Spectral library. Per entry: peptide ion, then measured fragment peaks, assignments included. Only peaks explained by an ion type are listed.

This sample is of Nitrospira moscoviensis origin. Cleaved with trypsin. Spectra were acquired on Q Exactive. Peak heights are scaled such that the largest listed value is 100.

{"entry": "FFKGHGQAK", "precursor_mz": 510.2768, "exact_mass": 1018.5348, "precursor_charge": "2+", "peak_list": [[84.05,3,"imm. Q-NH3"],[84.08,24,"imm. K-NH3"],[101.11,3,"imm. K"],[110.07,10,"imm. H"],[120.08,100,"imm. F"],[129.10,80,"y1-H2O"],[130.09,10,"y1-NH3"],[147.11,14,"y1"],[186.09,3,"internal-GQ"],[195.09,5,"internal-GH"],[200.14,4,"y2-H2O"],[218.15,11,"y2"],[252.11,2,"internal-GHG"],[267.15,33,"a2"],[276.17,5,"internal-FK"],[295.14,3,"b2"],[323.15,2,"internal-HGQ"],[323.18,2,"internal-KGH"],[328.20,2,"y3-H2O"],[354.69,3,"y7-NH3++"],[363.21,6,"y7++"],[380.17,4,"internal-GHGQ"],[401.70,1,"b7++"],[403.23,14,"y4"],[436.74,6,"y8++"],[540.29,7,"y5"],[597.31,31,"y6"],[708.38,3,"y7-NH3"],[725.41,17,"y7"],[872.47,2,"y8"]]}
Probability correct: 0.99

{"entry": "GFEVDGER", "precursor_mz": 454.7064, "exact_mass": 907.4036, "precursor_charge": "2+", "peak_list": [[72.08,4,"imm. V"],[84.04,4,"imm. E-H2O"],[88.04,3,"imm. D"],[102.05,12,"imm. E"],[112.09,2,"imm. R-NH3"],[120.08,48,"imm. F"],[158.09,4,"y1-NH3"],[175.12,16,"y1"],[177.10,100,"a2"],[187.07,2,"internal-GE"],[205.10,32,"b2"],[249.12,2,"internal-FE-CO"],[277.12,2,"internal-FE"],[302.10,2,"internal-DGE"],[304.16,1,"y2"],[334.14,4,"b3"],[344.15,3,"y3-NH3"],[361.18,37,"y3"],[459.18,3,"y4-NH3"],[476.21,19,"y4"],[575.27,19,"y5"],[686.30,5,"y6-H2O"],[704.32,19,"y6"]]}
Probability correct: 0.99

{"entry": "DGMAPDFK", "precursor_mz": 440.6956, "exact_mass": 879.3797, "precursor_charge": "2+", "peak_list": [[70.07,11,"imm. P"],[84.08,9,"imm. K-NH3"],[88.04,13,"a1"],[101.11,2,"imm. K"],[104.05,100,"imm. M"],[120.08,6,"imm. F"],[129.10,19,"y1-H2O"],[130.09,6,"y1-NH3"],[141.10,5,"internal-AP-CO"],[145.06,13,"a2"],[147.11,13,"y1"],[161.07,3,"internal-GM-CO"],[169.10,3,"internal-AP"],[173.05,10,"b2"],[175.09,6,"internal-MA-CO"],[185.09,2,"internal-PD-CO"],[189.07,4,"internal-GM"],[203.08,2,"internal-MA"],[213.09,16,"internal-PD"],[253.63,3,"y4++"],[276.10,2,"a3"],[276.17,6,"y2-H2O"],[284.12,8,"internal-APD"],[286.08,4,"b3-H2O"],[294.18,47,"y2"],[304.09,9,"b3"],[360.15,6,"internal-PDF"],[409.21,7,"y3"],[431.19,3,"internal-APDF"],[488.25,2,"y4-H2O"],[506.26,24,"y4"],[559.29,2,"y5-H2O"],[577.29,18,"y5"]]}
Probability correct: 0.99